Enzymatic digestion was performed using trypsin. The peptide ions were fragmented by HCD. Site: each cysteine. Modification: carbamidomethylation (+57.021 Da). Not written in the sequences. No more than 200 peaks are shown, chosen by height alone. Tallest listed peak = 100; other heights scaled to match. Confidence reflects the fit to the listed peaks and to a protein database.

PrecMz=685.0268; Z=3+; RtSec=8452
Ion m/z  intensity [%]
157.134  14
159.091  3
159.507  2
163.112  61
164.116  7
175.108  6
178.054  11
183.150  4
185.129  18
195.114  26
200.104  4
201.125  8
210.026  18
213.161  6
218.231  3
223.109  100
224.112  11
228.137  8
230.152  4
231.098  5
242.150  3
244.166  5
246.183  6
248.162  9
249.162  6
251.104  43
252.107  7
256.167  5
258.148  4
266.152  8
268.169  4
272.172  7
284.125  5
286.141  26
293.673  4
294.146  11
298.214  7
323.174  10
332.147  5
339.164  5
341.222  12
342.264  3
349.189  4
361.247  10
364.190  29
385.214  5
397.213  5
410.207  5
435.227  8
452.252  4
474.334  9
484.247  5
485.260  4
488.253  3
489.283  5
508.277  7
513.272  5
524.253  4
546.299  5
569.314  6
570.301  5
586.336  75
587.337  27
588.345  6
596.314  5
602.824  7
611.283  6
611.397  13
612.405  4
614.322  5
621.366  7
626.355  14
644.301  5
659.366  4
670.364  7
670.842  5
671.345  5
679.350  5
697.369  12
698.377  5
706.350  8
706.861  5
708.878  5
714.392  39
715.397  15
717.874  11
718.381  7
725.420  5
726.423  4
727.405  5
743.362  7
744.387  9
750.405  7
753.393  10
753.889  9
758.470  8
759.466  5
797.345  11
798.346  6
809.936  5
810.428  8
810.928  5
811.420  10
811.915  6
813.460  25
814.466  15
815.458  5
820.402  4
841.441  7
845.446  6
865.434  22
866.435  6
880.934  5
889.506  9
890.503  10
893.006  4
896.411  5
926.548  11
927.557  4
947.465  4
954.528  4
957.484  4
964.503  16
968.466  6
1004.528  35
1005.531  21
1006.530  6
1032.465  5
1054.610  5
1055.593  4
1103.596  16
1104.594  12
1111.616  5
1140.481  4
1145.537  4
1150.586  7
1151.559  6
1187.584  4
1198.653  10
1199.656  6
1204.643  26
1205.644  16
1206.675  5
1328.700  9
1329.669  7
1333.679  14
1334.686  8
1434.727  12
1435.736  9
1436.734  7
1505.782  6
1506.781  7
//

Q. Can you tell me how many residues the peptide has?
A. Residue count: 18.

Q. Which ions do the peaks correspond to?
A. 248.16 y2+, 361.25 y3+, 474.33 y4+, 611.40 y5+, 758.47 y6+, 889.51 y7+, 1004.53 y8+, 1103.60 y9+, 1204.64 y10+, 602.82 y10++, 1333.68 y11+, 1434.73 y12+, 717.87 y12++, 1505.78 y13+, 753.39 y13++, 809.94 y14++, 845.45 y15++, 251.10 b2+, 364.19 b3+, 435.23 b4+, 230.15 y2-H2O+, 708.88 y12-H2O++, 744.39 y13-H2O++, 893.01 y16-H2O++, 223.11 a2+, 679.35 prec-NH3+++, 256.17 internal-ALA, 298.21 internal-LAL, 332.15 internal-TET, 224.11 a2+ iso1, 252.11 b2+ iso1, 612.41 y5+ iso1, 718.38 y12++ iso1, 753.89 y13++ iso1, 890.50 y7+ iso1, 1005.53 y8+ iso1, 1006.53 y8+ iso2, 1104.59 y9+ iso1, 1205.64 y10+ iso1, 1334.69 y11+ iso1, 1435.74 y12+ iso1, 1436.73 y12+ iso2, 1506.78 y13+ iso1

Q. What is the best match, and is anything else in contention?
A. SYLALATETVDMFHILTK, 99%

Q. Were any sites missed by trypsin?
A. Zero missed sites.

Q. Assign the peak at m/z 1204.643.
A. The ion y10+ accounts for m/z 1204.643: the last 10 residues (TVDMFHILTK), charge 1+.